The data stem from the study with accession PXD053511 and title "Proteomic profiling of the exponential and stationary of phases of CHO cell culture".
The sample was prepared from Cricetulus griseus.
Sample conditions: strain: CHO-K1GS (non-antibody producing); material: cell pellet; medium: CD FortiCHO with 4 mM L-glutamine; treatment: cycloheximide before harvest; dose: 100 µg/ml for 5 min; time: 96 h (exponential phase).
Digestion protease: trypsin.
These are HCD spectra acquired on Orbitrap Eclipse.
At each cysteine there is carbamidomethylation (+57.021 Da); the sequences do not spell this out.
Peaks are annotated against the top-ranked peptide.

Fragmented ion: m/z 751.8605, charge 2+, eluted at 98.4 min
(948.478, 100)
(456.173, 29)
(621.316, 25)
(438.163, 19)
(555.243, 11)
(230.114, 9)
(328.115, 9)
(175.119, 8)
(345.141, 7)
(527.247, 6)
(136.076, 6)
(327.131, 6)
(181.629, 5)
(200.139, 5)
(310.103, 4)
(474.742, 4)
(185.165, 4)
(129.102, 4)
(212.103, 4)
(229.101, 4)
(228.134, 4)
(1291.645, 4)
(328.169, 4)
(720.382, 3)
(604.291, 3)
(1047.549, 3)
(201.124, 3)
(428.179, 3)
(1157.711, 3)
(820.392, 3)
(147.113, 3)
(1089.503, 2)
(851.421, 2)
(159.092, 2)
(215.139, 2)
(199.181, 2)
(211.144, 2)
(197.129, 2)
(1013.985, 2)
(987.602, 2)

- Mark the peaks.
  175.119 (y1), 621.316 (y4), 720.382 (y5), 851.421 (y6), 948.478 (y7), 474.742 (y7^2), 1047.549 (y8), 328.115 (b3), 456.173 (b4), 555.243 (b5), 604.291 (y4-NH3), 310.103 (b3-H2O), 438.163 (b4-H2O), 428.179 (a4), 527.247 (a5), 197.129 (int. VP), 200.139 (int. QV-CO), 212.103 (int. TQ-H2O), 228.134 (int. QV), 229.101 (int. PM), 230.114 (int. TQ), 327.131 (int. DTQ-H2O), 328.169 (int. VPM), 345.141 (int. DTQ), 136.076 (immonium Y), 159.092 (immonium W)

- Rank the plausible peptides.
  (pyro)-QDTQVPMVPYWR (99%)

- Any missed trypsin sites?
  No.

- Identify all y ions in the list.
  y1, y4, y5, y6, y7 and y8.

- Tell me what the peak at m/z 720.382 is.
  m/z 720.382 is identified as y5, representing the last 5 residues (VPYWR), charge 1+.

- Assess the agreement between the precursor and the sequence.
  The expected m/z is 751.8585, making the error +2.7 ppm.